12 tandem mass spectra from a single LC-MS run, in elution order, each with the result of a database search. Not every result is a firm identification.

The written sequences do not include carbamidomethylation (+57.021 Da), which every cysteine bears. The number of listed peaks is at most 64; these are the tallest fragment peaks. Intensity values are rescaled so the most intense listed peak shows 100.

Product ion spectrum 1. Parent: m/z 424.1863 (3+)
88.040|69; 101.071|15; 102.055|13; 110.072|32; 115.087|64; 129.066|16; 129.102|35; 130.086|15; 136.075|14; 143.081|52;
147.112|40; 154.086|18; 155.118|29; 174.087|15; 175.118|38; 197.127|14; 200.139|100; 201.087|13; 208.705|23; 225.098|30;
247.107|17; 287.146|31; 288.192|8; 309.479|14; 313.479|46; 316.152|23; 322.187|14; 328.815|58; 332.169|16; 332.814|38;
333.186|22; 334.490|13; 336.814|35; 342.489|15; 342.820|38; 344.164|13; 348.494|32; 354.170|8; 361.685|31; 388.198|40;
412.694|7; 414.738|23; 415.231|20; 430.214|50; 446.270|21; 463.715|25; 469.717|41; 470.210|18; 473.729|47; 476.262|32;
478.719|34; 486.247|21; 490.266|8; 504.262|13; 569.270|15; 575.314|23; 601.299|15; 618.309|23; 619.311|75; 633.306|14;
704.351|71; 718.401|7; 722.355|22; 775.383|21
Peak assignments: nothing assigned
Candidate sequences: no reliable match

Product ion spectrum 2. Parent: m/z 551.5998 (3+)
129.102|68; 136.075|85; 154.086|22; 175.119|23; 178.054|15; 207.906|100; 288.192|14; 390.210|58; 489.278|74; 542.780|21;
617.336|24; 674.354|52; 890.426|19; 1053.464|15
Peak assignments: y1 at 175.119; y3 at 390.210; y4 at 489.278; y5 at 617.336; y6 at 674.354; y8 at 890.426; imm(Y) at 136.075
Candidate sequences:
1. YTKPDGTDTGQVQSR: 0.90
Modified residues: none
Precursor error: -1.6 ppm
Cleavages seen: 6 of 14
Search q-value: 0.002
Taxon: Amycolatopsis mediterranei

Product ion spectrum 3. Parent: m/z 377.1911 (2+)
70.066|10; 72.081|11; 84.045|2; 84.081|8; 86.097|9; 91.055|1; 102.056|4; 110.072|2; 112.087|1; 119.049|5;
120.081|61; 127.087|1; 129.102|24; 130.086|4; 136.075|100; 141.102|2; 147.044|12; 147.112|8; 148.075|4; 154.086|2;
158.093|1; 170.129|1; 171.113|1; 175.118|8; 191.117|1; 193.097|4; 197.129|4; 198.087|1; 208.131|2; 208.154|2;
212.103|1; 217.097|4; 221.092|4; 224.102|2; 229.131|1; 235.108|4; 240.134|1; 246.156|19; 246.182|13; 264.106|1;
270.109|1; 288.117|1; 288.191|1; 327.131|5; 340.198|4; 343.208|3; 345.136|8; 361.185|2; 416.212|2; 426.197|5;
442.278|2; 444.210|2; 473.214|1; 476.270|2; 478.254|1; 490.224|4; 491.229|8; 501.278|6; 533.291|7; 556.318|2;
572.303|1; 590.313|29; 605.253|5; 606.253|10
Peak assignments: y1 at 147.112; y2 at 246.182; y4 at 476.270; y5 at 533.291; y6 at 590.313; b2 at 221.092; y1-H2O at 129.102; y1-NH3 at 130.086; y6-H2O at 572.303; a2 at 193.097; internal GTE-H2O at 270.109; internal GTE at 288.117; imm(V) at 72.081; imm(E-H2O) at 84.045; imm(K-NH3) at 84.081; imm(E) at 102.056; imm(Y) at 136.075
Candidate sequences:
1. YGGTEVK: 0.85
Modified residues: none
Precursor error: -3.7 ppm
Cleavages seen: 5 of 6
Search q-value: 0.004
Taxon: Amycolatopsis mediterranei

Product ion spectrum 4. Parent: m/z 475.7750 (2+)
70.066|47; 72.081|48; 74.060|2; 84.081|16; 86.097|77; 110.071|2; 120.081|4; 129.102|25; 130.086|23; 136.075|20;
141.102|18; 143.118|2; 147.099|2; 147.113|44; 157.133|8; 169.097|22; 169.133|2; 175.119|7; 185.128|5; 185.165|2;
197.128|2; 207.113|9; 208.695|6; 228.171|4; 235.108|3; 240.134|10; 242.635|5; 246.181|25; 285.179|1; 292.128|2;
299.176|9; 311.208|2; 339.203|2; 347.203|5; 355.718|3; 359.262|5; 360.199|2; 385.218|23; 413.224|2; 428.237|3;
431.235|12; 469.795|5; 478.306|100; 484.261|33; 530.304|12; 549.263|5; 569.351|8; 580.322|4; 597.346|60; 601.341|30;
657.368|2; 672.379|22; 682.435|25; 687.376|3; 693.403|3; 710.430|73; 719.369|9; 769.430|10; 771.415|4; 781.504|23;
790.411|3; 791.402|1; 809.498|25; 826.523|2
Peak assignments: nothing assigned
Candidate sequences: no confident match

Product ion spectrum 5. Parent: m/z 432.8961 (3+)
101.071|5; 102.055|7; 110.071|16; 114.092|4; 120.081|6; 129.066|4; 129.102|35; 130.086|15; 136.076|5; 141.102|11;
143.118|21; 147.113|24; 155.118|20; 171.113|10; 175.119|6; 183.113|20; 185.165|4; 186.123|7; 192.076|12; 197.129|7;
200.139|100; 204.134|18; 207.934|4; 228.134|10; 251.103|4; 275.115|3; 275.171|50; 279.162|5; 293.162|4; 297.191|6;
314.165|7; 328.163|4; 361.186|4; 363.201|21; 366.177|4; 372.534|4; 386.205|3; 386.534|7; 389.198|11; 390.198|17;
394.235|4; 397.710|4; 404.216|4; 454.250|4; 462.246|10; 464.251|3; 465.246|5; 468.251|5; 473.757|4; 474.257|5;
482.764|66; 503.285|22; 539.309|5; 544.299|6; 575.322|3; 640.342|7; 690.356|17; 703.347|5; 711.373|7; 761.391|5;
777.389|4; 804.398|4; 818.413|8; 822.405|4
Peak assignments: nothing assigned
Candidate sequences: unidentified

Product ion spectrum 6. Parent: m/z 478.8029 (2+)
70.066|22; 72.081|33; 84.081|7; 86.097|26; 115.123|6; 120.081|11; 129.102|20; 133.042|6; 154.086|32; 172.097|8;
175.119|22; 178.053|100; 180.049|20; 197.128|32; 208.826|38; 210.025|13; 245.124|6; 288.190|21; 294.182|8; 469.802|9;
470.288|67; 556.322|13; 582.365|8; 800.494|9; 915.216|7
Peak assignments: nothing assigned
Candidate sequences: no confident match

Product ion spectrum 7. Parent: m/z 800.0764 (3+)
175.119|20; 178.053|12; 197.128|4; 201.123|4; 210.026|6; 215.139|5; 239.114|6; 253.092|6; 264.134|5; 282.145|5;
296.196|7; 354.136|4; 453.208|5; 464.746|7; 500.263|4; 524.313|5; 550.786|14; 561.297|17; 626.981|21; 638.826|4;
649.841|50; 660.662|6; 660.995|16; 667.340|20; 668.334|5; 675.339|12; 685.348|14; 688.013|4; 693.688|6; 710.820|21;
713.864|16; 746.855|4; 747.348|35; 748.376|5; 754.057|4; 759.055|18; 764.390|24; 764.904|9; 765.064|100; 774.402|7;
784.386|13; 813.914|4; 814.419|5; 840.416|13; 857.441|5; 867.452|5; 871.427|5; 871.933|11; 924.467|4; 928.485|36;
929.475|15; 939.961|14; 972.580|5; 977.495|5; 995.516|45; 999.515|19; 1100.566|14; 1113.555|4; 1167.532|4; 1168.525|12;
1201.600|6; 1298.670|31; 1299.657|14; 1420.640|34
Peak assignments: nothing assigned
Candidate sequences: no confident match

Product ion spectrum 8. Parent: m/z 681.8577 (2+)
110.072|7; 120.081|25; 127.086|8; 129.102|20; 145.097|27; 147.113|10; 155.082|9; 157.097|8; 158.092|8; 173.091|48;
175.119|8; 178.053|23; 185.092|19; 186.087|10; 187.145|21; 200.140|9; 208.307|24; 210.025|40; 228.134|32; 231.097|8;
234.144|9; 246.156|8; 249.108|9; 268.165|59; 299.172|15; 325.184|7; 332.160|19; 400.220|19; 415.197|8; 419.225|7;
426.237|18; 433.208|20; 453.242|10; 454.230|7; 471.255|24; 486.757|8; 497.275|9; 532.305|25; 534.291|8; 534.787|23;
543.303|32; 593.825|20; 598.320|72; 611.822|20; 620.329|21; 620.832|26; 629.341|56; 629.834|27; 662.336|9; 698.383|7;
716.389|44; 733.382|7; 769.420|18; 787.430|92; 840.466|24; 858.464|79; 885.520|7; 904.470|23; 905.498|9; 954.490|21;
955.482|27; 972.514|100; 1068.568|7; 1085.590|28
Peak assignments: nothing assigned
Candidate sequences: no peptide assigned

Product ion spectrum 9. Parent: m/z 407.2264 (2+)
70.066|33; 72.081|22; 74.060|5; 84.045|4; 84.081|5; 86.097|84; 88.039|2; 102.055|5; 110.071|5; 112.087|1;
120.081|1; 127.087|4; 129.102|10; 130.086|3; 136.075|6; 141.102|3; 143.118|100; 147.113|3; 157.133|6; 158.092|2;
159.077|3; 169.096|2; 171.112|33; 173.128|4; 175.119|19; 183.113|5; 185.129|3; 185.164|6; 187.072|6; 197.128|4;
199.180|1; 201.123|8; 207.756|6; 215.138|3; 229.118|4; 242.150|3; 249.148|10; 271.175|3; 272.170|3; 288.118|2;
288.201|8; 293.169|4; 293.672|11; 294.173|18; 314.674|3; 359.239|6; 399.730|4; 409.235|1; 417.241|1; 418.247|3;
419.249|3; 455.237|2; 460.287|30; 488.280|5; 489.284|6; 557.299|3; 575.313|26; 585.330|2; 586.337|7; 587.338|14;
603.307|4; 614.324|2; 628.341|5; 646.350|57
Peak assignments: y1 at 175.119; y2 at 288.201; y3 at 417.241; y4 at 488.280; y5 at 585.330; y5(2+) at 293.169; b2 at 229.118; y1-NH3 at 158.092; y2-NH3 at 271.175; a2 at 201.123; imm(P) at 70.066; imm(E-H2O) at 84.045; imm(L/I) at 86.097; imm(D) at 88.039; imm(E) at 102.055; imm(R-NH3) at 112.087
Candidate sequences:
1. LDPAELR: 0.80

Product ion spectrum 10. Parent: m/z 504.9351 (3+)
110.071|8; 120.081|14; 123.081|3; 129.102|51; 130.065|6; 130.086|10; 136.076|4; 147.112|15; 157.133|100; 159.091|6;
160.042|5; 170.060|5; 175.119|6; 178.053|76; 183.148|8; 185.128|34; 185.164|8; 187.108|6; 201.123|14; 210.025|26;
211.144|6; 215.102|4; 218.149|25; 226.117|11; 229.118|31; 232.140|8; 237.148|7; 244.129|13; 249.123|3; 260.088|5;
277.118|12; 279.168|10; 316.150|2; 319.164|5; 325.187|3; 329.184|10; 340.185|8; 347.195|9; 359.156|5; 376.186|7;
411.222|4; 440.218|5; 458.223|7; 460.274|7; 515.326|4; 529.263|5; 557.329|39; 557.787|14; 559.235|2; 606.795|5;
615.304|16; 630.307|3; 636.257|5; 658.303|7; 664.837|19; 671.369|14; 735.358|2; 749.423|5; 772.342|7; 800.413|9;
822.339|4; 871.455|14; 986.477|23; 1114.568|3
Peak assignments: y1 at 175.119; y8 at 800.413; b4 at 359.156; b5 at 458.223; b6 at 529.263; b5-H2O at 440.218
Candidate sequences:
1. TGAEVAAIETGPAGIR: 0.30

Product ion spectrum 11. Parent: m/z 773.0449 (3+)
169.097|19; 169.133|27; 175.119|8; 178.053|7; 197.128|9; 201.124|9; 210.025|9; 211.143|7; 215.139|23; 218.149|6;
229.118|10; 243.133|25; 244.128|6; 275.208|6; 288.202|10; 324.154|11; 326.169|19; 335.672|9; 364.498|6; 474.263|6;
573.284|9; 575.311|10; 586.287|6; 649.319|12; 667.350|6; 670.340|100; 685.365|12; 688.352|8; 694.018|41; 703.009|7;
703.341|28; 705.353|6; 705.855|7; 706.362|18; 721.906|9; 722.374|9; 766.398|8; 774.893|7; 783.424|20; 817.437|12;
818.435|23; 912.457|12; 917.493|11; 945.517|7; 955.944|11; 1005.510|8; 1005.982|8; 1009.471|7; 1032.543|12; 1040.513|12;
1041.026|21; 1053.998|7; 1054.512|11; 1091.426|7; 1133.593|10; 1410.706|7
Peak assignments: nothing assigned
Candidate sequences: none found

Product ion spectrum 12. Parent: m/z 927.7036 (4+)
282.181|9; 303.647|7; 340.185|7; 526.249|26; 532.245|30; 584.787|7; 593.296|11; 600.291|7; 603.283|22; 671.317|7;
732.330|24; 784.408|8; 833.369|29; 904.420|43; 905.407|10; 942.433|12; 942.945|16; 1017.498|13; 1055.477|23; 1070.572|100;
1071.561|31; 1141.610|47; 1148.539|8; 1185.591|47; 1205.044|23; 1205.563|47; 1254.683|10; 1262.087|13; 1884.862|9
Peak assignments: nothing assigned
Candidate sequences: no reliable match
Seems to contain ions of: IFWDNAYAVHHLTDAEPELADLPALATEAGNADR (4+, m/z 927.45): y5 at 532.245; y6 at 603.283; y7 at 732.330; y8 at 833.369; y10 at 1017.498; y12 at 1185.591

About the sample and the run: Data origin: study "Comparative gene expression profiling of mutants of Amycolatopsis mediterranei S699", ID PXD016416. Species: Amycolatopsis mediterranei S699. Cells lysed in SDS/DTT buffer with heat-freeze cycles and bead beating, acetone/TCA precipitation, trypsin digestion (in-solution or in-gel), nanoLC C18 reversed-phase with data-dependent MS/MS on an Orbitrap. Experimental condition: material: cells. Proteolytic enzyme: trypsin. For these measurements the instrument was Q Exactive.